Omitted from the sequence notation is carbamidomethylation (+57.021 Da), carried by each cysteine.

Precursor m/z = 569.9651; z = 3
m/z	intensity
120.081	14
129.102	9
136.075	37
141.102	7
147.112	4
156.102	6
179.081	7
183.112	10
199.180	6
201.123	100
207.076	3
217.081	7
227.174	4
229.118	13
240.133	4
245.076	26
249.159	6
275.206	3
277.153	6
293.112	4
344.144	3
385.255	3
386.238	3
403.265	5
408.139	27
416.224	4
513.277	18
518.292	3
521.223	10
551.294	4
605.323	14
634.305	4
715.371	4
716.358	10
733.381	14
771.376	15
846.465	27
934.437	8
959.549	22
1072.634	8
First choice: DLDEYLLLQSDQKK
Confidence in the match: very strong
Molecular formula: C75H122N18O27; Theoretical neutral mass: 1706.8727 Da; Share of listed intensity explained: 79%; Bond coverage: 11 of 13; Source protein: Vesicle transport protein (AaeL_AAEL006010, A0A1S4FCD8)
Assignments:
147.112 y1
275.206 y2
403.265 y3
518.292 y4
605.323 y5
733.381 y6
846.465 y7
959.549 y8
1072.634 y9
229.118 b2
344.144 b3
129.102 y1-H2O
385.255 y3-H2O
386.238 y3-NH3
715.371 y6-H2O
716.358 y6-NH3
201.123 a2
199.180 internal LL-CO
217.081 internal DE-CO
227.174 internal LL
245.076 internal DE
249.159 internal YL-CO
277.153 internal YL
293.112 internal EY
408.139 internal DEY
521.223 internal LDEY
136.075 immonium Y

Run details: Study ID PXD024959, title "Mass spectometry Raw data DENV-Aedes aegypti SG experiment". Species in the dataset: Aedes aegypti and Dengue virus. Digestion: trypsin.